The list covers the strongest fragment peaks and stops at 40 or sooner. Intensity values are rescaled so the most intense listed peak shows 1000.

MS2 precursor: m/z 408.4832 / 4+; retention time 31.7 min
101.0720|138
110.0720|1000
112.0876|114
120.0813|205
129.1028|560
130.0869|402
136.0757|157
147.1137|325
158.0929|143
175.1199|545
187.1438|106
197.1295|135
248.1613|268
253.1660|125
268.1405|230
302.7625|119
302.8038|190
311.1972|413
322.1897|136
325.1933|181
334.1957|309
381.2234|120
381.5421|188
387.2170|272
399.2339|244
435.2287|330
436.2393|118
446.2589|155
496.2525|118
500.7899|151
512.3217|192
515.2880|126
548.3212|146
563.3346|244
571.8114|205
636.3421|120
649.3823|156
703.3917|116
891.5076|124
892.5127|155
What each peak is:
147.1137: y1 +K
248.1613: y2 +T
435.2287: y7^2
399.2339: b3 +LRE
512.3217: b4 +L
649.3823: b5 +H
325.1933: b5^2
891.5076: b7 +LE
446.2589: b7^2
571.8114: b9^2 +HN
381.5421: b9^3
129.1028: y1-18
130.0869: y1-17
253.1660: b2-17
381.2234: b3-18
101.0720: imm. Q
110.0720: imm. H
112.0876: imm. R-17
Best candidate: LRELHLEHNQLTK - 0.99
Error: +5.3 ppm
Neutral mass: 1629.904 Da
Order not fixed by the main ion series: L1-E3, H8-N9, Q10-L11

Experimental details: Species in the dataset: Mus musculus and Rattus norvegicus. The protease used was trypsin. The fragments were produced by HCD.